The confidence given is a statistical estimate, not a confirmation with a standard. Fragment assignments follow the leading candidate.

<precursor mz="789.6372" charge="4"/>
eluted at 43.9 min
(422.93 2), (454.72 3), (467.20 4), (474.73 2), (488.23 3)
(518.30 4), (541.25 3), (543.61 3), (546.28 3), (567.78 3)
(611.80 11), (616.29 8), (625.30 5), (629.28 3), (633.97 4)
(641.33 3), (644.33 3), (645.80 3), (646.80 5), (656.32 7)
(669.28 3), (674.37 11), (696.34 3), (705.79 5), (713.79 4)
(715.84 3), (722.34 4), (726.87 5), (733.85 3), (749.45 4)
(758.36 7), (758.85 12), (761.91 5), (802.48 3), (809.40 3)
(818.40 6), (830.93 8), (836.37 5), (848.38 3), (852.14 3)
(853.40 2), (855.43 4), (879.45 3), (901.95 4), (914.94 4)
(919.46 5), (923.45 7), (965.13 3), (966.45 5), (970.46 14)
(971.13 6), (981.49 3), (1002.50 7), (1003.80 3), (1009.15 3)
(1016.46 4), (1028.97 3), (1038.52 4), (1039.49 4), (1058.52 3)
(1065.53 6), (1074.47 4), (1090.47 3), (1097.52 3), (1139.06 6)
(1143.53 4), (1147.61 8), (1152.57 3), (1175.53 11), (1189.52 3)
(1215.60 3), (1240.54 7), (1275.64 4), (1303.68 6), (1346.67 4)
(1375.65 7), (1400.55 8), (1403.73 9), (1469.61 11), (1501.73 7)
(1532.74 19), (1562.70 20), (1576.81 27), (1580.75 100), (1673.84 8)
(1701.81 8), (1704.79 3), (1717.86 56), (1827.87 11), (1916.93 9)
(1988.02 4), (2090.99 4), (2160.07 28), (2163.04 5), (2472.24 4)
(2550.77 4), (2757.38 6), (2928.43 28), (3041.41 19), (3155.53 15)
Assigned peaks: y(14) at 1532.74, y(15)^2 at 830.93, y(16) at 1717.86, y(17)^2 at 923.45, y(18) at 1916.93, y(19)^2 at 1002.50, y(20) at 2090.99, y(22)^2 at 1139.06, b(6) at 641.33, b(9) at 966.45, b(10) at 1065.53, b(11) at 1152.57, y(14)-17^2 at 758.36, y(17)-18 at 1827.87, y(17)-17^2 at 914.94, b(9)-18^2 at 474.73, b(11)-18^2 at 567.78, b(12)-17^2 at 611.80, p at 3155.53
Candidate: LDQGNLHTSVSSAQGQDAAQ(+0.98)SEEKRGITAR
Assignment confidence: 0.15
Not ruled out: LDQGNLHTSVSSAQGQDAAQSEEKR(+0.98)GITAR [0.10]; LDQGNLHTSVSSAQGQ(+0.98)DAAQSEEKRGITAR [0.10]
Measured neutral mass: 3154.520 Da

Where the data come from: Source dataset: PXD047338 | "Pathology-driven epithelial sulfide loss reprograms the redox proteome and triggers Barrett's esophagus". Species sampled: Homo sapiens. The sample: material: esophageal biopsy. The proteins were cleaved with trypsin. The measurements were made on timsTOF Pro 2.